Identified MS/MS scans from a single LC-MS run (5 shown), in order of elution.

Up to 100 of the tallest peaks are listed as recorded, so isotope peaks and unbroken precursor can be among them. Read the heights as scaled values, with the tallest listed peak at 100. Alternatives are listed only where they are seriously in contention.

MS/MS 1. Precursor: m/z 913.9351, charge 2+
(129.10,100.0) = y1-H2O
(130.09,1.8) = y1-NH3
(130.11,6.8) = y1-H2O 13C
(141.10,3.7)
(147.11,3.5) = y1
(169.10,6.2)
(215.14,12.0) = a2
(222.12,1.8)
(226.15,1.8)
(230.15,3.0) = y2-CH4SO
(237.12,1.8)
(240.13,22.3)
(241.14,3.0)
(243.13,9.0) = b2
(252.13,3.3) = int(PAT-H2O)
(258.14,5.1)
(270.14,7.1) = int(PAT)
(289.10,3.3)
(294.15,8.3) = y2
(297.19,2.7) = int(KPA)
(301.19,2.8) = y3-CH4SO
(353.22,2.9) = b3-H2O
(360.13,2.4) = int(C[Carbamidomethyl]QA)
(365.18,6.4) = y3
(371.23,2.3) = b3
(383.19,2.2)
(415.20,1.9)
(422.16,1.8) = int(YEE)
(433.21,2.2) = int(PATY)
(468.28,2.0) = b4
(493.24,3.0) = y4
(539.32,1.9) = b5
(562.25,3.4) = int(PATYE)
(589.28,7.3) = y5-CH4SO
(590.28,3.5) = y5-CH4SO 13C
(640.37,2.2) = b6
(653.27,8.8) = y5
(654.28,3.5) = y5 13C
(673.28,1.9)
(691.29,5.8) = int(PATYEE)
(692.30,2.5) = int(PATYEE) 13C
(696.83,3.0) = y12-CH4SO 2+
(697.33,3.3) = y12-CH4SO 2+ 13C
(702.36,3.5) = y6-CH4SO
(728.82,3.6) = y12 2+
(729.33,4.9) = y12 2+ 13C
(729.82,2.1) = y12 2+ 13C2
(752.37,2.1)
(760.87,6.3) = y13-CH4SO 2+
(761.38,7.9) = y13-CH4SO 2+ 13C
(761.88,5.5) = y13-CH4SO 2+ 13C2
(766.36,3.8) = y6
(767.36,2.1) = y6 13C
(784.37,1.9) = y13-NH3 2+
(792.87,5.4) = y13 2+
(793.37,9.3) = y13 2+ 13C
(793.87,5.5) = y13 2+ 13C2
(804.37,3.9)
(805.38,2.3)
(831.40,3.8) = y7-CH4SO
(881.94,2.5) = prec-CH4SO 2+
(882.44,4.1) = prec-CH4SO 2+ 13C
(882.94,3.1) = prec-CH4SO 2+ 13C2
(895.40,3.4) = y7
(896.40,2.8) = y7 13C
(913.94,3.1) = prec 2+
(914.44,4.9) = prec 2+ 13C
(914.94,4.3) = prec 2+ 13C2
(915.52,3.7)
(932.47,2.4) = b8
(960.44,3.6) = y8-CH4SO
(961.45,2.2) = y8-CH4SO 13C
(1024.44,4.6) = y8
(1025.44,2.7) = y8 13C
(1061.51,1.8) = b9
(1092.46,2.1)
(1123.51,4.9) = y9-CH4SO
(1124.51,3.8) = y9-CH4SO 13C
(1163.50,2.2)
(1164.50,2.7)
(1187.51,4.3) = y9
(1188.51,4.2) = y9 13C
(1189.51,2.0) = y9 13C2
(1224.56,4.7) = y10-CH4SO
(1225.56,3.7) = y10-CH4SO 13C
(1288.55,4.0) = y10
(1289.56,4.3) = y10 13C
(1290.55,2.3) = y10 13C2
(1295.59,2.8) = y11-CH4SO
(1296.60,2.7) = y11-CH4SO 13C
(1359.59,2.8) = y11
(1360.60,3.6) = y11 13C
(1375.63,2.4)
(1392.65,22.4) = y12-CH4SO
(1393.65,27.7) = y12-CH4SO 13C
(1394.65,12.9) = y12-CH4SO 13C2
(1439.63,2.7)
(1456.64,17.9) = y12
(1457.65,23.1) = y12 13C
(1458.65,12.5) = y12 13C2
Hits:
1) LEKPATYEEIC[Carbamidomethyl]QAM[Oxidation]K - 99%
Modified residues: carbamidomethylation on C11 and oxidation on M14
Chemical formula: C78H127N19O27S2
Protein: Glyceraldehyde-3-phosphate dehydrogenase (gapA, L7VQV2)

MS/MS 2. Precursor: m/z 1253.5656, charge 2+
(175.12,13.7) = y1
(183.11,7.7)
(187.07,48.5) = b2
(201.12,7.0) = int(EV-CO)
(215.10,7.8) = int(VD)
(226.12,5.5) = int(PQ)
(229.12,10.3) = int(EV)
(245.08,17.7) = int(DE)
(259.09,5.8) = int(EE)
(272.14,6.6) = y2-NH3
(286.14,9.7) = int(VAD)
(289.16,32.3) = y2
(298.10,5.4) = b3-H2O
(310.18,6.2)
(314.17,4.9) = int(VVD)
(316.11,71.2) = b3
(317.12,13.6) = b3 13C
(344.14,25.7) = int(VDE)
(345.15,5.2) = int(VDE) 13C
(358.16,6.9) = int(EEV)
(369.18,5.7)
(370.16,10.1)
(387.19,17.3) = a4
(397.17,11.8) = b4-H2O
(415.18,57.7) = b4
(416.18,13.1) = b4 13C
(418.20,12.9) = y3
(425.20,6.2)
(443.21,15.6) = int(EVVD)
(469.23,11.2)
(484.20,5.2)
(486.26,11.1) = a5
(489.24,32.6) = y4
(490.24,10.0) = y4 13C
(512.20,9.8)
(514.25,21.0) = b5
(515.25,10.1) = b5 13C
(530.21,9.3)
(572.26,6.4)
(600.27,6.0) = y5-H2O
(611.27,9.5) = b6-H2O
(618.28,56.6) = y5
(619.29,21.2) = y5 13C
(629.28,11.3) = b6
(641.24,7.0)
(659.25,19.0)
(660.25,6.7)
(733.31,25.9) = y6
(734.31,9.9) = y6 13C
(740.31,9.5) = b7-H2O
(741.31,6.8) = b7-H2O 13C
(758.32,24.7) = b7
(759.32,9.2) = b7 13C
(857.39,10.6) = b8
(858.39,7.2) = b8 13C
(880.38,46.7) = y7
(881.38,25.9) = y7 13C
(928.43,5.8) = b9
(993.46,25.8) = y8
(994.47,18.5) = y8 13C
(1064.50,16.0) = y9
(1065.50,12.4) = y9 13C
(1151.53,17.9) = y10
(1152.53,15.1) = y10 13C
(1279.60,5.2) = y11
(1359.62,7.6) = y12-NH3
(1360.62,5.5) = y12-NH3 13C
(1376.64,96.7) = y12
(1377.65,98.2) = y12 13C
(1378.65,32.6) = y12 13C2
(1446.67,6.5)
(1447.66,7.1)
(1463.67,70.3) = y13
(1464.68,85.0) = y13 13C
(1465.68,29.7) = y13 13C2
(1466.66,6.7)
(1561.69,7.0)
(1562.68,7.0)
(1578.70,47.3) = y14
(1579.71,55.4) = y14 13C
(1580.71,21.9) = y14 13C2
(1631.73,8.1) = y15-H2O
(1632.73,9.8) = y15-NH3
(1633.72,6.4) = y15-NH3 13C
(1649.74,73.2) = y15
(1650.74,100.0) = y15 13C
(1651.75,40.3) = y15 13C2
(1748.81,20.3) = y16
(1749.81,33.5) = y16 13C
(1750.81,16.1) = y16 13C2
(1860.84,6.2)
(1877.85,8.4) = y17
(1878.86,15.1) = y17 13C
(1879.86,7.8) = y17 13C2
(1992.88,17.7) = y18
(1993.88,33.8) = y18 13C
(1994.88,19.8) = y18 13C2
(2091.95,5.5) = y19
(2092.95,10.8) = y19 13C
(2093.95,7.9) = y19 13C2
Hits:
1) GEEVVDEVADSPQSAIFDEAENR - 99%
Modified residues: none
Chemical formula: C104H160N28O44
Protein: Ornithine carbamoyltransferase (argF, B5Y9F2)

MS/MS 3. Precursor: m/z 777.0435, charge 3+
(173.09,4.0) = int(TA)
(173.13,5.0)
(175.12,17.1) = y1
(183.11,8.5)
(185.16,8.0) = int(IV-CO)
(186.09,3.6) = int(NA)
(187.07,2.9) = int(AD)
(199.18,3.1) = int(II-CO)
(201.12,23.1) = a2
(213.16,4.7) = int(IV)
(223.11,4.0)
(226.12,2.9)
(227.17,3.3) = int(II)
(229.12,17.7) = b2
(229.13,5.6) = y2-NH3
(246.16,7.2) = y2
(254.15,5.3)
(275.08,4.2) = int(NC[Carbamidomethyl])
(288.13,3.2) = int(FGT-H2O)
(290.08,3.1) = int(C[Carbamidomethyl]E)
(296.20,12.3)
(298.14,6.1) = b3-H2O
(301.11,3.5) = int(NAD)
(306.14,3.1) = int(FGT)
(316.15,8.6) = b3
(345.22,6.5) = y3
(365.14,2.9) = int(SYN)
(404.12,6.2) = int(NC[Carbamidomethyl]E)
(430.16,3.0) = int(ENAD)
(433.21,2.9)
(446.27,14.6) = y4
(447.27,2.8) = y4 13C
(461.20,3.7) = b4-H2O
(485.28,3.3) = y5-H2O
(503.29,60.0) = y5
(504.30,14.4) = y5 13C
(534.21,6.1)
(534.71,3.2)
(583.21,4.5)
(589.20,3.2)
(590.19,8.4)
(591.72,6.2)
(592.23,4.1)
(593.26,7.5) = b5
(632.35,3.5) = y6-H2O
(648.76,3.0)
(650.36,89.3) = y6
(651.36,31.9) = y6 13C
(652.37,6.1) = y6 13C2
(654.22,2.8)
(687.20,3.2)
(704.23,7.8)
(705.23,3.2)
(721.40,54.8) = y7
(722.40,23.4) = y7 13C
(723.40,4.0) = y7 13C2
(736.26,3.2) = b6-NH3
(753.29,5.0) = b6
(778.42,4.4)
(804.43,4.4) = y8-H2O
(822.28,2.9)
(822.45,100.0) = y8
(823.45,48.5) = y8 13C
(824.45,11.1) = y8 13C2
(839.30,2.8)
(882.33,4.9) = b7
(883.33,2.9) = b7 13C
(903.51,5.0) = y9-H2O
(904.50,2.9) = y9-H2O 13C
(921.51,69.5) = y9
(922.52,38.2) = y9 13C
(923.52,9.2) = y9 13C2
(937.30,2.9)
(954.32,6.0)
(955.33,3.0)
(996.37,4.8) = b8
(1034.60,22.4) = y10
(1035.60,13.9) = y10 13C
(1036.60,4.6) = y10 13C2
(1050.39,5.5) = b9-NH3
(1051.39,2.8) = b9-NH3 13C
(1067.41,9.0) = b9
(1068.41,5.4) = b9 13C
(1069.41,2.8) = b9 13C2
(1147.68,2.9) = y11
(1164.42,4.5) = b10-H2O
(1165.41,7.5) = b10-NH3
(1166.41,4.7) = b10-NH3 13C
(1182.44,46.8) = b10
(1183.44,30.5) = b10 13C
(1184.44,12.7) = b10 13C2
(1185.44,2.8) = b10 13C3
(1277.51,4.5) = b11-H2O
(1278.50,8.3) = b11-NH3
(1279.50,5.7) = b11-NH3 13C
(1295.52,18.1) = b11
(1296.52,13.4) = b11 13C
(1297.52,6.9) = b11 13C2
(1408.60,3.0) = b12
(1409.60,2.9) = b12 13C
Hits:
1) VESYNC[Carbamidomethyl]ENADIIVTAFGTVAR - 99%
Modified residues: carbamidomethylation on C6
Chemical formula: C100H157N27O35S
Protein: Pyruvate flavodoxin/ferredoxin oxidoreductase domain protein (Cthe_0866, A3DDS1)

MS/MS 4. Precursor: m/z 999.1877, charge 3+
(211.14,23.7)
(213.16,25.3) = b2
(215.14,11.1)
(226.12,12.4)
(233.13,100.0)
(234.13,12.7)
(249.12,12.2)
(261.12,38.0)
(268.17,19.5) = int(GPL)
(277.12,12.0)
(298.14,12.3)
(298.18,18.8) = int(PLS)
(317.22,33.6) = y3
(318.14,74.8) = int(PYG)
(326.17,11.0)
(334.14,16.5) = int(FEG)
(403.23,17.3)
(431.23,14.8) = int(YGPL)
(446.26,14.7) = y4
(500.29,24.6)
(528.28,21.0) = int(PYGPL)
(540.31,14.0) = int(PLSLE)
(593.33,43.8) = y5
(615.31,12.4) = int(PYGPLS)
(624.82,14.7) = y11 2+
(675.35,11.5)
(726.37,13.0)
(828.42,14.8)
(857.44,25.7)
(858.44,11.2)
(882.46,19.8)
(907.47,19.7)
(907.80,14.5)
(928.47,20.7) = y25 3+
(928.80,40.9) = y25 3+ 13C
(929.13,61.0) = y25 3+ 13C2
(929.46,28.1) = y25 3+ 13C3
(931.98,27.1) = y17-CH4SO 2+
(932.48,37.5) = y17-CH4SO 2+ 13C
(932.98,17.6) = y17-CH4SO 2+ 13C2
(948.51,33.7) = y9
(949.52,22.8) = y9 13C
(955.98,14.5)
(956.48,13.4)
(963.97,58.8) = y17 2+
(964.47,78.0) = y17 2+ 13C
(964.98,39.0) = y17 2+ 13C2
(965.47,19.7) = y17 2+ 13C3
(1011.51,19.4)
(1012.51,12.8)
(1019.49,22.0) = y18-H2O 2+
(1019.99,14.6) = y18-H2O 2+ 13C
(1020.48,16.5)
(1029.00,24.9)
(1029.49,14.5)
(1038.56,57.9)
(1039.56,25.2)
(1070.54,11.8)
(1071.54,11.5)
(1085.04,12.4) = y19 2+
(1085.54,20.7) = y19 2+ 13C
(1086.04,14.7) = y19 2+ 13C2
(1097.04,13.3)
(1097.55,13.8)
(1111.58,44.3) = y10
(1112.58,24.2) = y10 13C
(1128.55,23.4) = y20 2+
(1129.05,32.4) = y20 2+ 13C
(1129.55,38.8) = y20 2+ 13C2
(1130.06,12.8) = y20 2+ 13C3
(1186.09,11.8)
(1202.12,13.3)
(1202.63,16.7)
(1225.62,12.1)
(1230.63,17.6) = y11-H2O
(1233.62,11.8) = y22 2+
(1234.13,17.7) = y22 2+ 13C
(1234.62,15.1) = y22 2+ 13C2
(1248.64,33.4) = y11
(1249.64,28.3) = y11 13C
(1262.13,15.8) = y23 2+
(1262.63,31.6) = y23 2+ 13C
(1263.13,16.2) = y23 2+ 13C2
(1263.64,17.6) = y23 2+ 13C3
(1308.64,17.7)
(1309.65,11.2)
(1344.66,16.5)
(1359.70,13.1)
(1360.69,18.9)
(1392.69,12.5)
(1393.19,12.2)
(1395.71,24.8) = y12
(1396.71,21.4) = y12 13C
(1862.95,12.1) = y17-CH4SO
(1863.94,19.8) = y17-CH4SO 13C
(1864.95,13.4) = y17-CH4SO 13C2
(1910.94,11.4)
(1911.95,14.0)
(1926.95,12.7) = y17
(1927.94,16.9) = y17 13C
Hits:
1) IVPYGPLSLEPSTM[Oxidation]VFHYGQAVFEGLK - 90%
Modified residues: oxidation on M14
Chemical formula: C141H211N31O39S
Protein: Branched-chain-amino-acid aminotransferase (Cthe_0856, A3DDR1)

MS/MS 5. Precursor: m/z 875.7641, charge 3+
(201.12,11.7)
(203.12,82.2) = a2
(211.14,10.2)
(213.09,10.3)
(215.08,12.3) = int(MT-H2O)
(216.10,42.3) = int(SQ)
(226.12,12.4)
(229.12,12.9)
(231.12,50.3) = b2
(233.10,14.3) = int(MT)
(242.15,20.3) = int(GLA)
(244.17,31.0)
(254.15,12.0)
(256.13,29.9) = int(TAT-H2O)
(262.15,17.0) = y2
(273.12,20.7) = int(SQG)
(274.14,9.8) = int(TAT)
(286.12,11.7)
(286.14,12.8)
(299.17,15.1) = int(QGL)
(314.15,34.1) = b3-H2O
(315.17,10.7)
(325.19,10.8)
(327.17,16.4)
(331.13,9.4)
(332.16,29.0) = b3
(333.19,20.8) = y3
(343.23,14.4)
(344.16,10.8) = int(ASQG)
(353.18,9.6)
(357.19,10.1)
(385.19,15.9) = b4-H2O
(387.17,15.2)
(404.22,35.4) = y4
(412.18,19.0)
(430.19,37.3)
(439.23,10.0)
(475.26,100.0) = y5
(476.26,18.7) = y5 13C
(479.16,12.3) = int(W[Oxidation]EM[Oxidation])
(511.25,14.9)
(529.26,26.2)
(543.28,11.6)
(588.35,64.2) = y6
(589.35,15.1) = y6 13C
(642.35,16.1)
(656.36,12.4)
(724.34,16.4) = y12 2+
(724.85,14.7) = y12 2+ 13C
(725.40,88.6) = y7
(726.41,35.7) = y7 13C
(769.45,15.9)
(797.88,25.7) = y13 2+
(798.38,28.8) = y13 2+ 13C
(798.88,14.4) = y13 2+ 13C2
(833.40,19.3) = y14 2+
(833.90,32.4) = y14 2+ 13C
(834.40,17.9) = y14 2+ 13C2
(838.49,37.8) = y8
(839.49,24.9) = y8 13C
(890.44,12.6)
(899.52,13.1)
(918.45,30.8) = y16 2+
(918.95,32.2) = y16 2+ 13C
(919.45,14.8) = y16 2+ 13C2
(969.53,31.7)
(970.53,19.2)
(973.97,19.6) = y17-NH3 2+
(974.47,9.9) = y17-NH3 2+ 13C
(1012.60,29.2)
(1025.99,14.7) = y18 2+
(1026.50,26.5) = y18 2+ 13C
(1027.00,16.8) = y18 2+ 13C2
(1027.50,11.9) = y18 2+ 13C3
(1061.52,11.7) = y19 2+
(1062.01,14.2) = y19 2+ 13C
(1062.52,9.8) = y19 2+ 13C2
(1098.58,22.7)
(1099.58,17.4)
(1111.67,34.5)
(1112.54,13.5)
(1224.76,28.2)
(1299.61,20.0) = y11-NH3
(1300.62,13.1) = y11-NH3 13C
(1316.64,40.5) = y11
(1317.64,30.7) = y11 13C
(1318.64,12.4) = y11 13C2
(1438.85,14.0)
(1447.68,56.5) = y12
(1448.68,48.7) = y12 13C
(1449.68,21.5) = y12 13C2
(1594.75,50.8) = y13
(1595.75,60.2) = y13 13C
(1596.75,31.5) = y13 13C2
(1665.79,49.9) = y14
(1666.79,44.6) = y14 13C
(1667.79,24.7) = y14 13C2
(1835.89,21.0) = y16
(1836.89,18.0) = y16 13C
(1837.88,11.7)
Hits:
1) VMTATASQGLAFMW[Oxidation]EM[Oxidation]LHIAAASR - 85%
2) something else - 15%
Modified residues: oxidation on W14 and oxidation on M16
Chemical formula: C114H181N31O34S3
Protein: Pyruvate synthase subunit PorA (Pyruvate oxidoreductasealpha chain) (POR) (Pyruvic-ferredoxin oxidoreductase subunit alpha) (COPRO5265_1197, B5Y9Q8)

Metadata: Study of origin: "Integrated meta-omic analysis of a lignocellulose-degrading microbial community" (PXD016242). A cellulose-degrading, methane-producing microbial consortium (SEM1b) enriched from a biogas reactor was grown on spruce cellulose and sampled over its life cycle at eight time points in triplicate flasks. Metaproteomics, with metatranscriptomics and metabolomics, was used to estimate absolute protein and RNA levels and protein-to-RNA ratios per population over time. Conditions of this sample: organism: SEM1b microbial consortium (Ruminiclostridium thermocellum, Coprothermobacter proteolyticus, Methanothermobacter thermautotrophicus and others); material: cells from culture; medium: spruce cellulose medium; time: 13 h. Proteins were subjected to digestion with trypsin. The instrument was Q Exactive, and the fragmentation method was HCD.